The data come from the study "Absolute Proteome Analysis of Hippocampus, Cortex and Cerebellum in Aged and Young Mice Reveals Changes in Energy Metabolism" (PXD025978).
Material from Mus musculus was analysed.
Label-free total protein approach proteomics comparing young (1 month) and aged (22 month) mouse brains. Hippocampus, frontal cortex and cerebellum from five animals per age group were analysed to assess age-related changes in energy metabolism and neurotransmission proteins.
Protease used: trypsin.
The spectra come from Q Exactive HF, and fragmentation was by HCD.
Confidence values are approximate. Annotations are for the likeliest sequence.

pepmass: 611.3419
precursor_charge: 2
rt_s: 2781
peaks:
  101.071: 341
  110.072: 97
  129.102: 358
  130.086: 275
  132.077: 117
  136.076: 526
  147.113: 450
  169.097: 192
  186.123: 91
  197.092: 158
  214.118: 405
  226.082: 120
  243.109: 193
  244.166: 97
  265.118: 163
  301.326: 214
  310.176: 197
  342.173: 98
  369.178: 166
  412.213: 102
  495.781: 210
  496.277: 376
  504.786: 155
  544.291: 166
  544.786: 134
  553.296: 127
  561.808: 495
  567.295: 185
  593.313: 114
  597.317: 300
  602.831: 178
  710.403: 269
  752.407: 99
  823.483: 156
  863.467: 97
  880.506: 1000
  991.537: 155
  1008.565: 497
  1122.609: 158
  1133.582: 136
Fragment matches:
m/z 147.11: y1 +K
m/z 310.18: y2 +Y
m/z 597.32: y4 +RM
m/z 710.40: y5 +I
m/z 823.48: y6 +L
m/z 880.51: y7 +G
m/z 1008.57: y8 +Q
m/z 504.79: y8²⁺
m/z 1122.61: y9 +N
m/z 561.81: y9²⁺
m/z 214.12: b2 +VN
m/z 342.17: b3 +Q
m/z 129.10: y1-H2O
m/z 130.09: y1-NH3
m/z 991.54: y8-NH3
m/z 496.28: y8-NH3²⁺
m/z 553.30: y9-NH3²⁺
m/z 197.09: b2-NH3
m/z 186.12: a2
m/z 602.83: precursor-NH3²⁺
m/z 243.11: int NQ
m/z 101.07: imm. Q
m/z 136.08: imm. Y
Rank 1: VNQGLIRMYK (confidence 0.99)
Mods: none; Calculated mass: 1220.6700 Da; Precursor mass error: -0.6 ppm; Bond coverage: 8 of 9; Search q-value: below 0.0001; Protein match: Serine/threonine-protein phosphatase 2A activator (Ptpa, P58389); Residues the ladder does not order: R7-M8